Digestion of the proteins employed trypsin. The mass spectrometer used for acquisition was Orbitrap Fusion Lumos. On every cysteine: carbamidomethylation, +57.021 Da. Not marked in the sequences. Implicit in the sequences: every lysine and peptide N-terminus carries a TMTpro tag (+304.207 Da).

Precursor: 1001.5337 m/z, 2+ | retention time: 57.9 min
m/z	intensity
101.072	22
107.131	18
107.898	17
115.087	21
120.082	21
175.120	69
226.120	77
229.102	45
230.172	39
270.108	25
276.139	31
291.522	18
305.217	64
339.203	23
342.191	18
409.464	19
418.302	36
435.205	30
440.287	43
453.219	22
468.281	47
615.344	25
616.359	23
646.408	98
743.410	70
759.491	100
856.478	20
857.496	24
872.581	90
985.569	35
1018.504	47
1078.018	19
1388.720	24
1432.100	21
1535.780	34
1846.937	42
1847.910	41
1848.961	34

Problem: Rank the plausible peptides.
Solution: {"YFQLQPMLLEMER": "very strong"}

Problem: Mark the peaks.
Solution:
- 175.120: y1 +R
- 435.205: y3 +ME
- 1018.504: y8
- 468.281: b1 +Y
- 615.344: b2 +F
- 743.410: b3 +Q
- 440.287: a1
- 339.203: int(LQP)
- 101.072: immonium Q
- 120.082: immonium F
- 305.217: cleaved tag

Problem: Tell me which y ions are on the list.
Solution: y1, y3 and y8.

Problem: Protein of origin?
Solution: BTB/POZ domain-containing protein KCTD1 (Kctd1, Q5M956), residues 114 to 126.

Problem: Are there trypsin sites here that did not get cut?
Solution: No site was missed.

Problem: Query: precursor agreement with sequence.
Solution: Using the theoretical m/z of 1001.5267, one obtains an error of +7.0 ppm.